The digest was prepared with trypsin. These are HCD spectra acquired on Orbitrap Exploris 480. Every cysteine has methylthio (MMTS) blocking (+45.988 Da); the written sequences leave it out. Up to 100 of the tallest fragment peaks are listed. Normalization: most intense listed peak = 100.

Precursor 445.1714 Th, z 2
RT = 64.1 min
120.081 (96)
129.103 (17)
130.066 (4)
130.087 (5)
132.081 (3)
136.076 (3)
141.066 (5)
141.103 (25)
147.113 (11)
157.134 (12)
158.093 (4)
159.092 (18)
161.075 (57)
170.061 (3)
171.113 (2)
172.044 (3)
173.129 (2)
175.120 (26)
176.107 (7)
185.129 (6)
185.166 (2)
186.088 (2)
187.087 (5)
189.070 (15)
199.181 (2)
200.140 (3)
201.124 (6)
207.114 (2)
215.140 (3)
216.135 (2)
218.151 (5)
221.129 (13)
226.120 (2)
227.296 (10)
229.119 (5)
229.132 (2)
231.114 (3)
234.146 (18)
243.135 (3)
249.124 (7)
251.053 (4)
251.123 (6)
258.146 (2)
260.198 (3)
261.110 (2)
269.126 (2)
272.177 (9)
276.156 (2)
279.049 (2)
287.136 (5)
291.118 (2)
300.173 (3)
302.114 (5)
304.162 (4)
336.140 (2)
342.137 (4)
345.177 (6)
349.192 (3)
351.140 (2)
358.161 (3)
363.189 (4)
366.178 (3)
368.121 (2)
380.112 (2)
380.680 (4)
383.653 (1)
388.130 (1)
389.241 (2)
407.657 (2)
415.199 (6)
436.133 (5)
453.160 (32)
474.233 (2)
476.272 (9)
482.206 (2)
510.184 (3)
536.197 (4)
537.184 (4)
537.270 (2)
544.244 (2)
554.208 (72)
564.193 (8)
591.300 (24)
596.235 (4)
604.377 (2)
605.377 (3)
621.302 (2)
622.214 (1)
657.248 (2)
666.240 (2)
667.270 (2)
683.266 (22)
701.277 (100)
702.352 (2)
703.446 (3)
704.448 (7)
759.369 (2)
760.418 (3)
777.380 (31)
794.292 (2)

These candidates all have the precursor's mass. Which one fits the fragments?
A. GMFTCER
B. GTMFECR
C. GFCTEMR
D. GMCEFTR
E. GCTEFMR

A fits best. How many b and y ions match? 8 for A, 2 for B, 1 for C, 4 for D and 1 for E.

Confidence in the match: 99%
Fragment assignments: imm(F) = 120.081, y1-NH3 = 158.093, a2 = 161.075, y1 = 175.120, b2 = 189.070, int. FT-CO = 221.129, int. FT-H2O = 231.114, int. FT = 249.124, int. TC = 251.053, int. CE = 279.049, y2-NH3 = 287.136, y2 = 304.162, b3 = 336.140, y5-H2O++ = 342.137, y5++ = 351.140, y6-H2O++ = 407.657, y3-NH3 = 436.133, y3 = 453.160, y4-H2O = 536.197, y4-NH3 = 537.184, y4 = 554.208, y5-H2O = 683.266, y5 = 701.277